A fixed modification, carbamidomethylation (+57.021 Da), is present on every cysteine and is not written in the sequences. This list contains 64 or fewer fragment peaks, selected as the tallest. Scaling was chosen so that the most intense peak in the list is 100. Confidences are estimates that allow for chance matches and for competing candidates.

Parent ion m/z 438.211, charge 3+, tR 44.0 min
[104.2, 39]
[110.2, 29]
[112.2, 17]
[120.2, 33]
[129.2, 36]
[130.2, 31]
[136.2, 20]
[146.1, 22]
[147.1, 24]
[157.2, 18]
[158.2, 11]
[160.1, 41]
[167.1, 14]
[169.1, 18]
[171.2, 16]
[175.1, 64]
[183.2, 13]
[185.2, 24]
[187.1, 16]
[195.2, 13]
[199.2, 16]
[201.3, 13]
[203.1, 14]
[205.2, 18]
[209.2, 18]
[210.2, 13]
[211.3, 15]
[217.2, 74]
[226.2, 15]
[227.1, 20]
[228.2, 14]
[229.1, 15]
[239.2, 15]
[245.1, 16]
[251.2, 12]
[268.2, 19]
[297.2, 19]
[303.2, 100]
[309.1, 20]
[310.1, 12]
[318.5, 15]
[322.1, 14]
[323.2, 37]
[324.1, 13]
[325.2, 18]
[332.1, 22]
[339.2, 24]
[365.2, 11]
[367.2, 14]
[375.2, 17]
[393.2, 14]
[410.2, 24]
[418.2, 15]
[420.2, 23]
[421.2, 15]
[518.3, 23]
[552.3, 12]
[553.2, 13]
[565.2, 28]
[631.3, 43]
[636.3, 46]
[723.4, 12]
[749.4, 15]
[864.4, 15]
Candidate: MTTDDLAFDKR
Confidence in the match: 99%
Modified residues: none
Elemental formula: C55H89N15O20S
Calculated mass: 1311.6129 Da
Share of listed intensity explained: 26%
Bonds covered: 7 of 10
Observed mass: 1311.611 Da
Assignments:
[104.2, 39] = Imm-M
[110.2, 29] = unknown
[112.2, 17] = unknown
[120.2, 33] = Imm-F
[129.2, 36] = unknown
[130.2, 31] = unknown
[136.2, 20] = unknown
[146.1, 22] = unknown
[147.1, 24] = unknown
[157.2, 18] = unknown
[158.2, 11] = unknown
[160.1, 41] = unknown
[167.1, 14] = unknown
[169.1, 18] = unknown
[171.2, 16] = unknown
[175.1, 64] = y_1
[183.2, 13] = unknown
[185.2, 24] = unknown
[187.1, 16] = unknown
[195.2, 13] = unknown
[199.2, 16] = unknown
[201.3, 13] = unknown
[203.1, 14] = unknown
[205.2, 18] = unknown
[209.2, 18] = unknown
[210.2, 13] = unknown
[211.3, 15] = unknown
[217.2, 74] = unknown
[226.2, 15] = unknown
[227.1, 20] = unknown
[228.2, 14] = unknown
[229.1, 15] = unknown
[239.2, 15] = unknown
[245.1, 16] = unknown
[251.2, 12] = unknown
[268.2, 19] = unknown
[297.2, 19] = unknown
[303.2, 100] = y_2
[309.1, 20] = unknown
[310.1, 12] = unknown
[318.5, 15] = unknown
[322.1, 14] = unknown
[323.2, 37] = unknown
[324.1, 13] = unknown
[325.2, 18] = unknown
[332.1, 22] = unknown
[339.2, 24] = b_6^2
[365.2, 11] = unknown
[367.2, 14] = unknown
[375.2, 17] = unknown
[393.2, 14] = unknown
[410.2, 24] = unknown
[418.2, 15] = y_3
[420.2, 23] = unknown
[421.2, 15] = unknown
[518.3, 23] = unknown
[552.3, 12] = unknown
[553.2, 13] = unknown
[565.2, 28] = y_4
[631.3, 43] = unknown
[636.3, 46] = y_5
[723.4, 12] = unknown
[749.4, 15] = y_6
[864.4, 15] = y_7

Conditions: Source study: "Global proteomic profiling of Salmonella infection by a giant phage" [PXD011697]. Biological source: Salmonella phage SPN3US. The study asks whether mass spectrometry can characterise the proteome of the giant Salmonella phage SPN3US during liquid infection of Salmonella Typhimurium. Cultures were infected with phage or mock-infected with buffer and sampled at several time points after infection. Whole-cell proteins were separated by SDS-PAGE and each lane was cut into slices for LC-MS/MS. Proteins were cut into peptides with trypsin. Instrument of acquisition: Orbitrap Fusion Lumos. The fragment scans are low resolution (about ±0.5 m/z).